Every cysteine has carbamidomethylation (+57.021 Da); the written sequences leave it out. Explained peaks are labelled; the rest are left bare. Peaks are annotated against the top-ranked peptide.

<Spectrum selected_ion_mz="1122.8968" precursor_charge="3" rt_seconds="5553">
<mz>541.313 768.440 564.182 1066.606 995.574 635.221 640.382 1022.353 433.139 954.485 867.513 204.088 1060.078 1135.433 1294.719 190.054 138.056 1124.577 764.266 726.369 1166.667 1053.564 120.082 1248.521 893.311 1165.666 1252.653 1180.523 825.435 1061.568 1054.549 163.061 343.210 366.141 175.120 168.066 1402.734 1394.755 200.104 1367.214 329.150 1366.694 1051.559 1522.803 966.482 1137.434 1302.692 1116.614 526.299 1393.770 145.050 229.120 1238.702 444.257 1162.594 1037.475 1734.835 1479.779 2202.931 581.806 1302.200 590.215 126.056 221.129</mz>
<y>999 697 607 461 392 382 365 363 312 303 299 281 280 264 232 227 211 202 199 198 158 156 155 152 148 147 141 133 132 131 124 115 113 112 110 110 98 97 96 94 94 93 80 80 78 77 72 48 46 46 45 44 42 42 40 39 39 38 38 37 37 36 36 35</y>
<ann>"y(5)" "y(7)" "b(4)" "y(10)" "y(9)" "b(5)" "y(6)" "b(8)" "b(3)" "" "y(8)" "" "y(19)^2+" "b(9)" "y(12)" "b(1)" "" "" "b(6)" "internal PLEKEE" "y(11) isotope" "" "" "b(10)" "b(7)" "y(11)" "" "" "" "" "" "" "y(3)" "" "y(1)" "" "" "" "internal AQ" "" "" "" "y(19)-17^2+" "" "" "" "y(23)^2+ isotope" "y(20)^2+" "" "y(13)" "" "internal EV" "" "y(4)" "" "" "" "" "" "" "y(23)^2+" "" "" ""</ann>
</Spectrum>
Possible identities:
* [Acetyl]-M[Oxidation]ENMAEEELLPLEKEEVEVAQVQVPTPAR: 99%
Modified residues: acetylation on the N-terminus and oxidation on M1; Formula: C144H236N36O52S2; Backbone bonds with an ion: 21 of 28; From protein: tRNA (guanine(27)-N(2))-dimethyltransferase (TRMT1L, Q7Z2T5); Taxon: Homo sapiens; Neutral mass: 3365.669 Da; Order taken from the database: E2-N3, P11-E16, P27-A28

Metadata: Sample source (organism): Homo sapiens. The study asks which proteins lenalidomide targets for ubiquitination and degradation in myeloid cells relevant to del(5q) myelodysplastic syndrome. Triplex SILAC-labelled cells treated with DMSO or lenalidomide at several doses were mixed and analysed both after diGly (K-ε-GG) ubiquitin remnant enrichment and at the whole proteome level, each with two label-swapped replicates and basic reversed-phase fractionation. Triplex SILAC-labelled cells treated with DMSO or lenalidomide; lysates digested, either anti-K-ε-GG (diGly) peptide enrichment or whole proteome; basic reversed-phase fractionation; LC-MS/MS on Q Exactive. Sample conditions: extract: whole proteome; method: triplex SILAC (light/medium/heavy), basic reversed-phase fractionation, Q Exactive; silac mix: light DMSO, medium lenalidomide 1 uM, heavy lenalidomide 10 uM; fraction: 20. Digested with trypsin. The spectra were recorded with HCD fragmentation.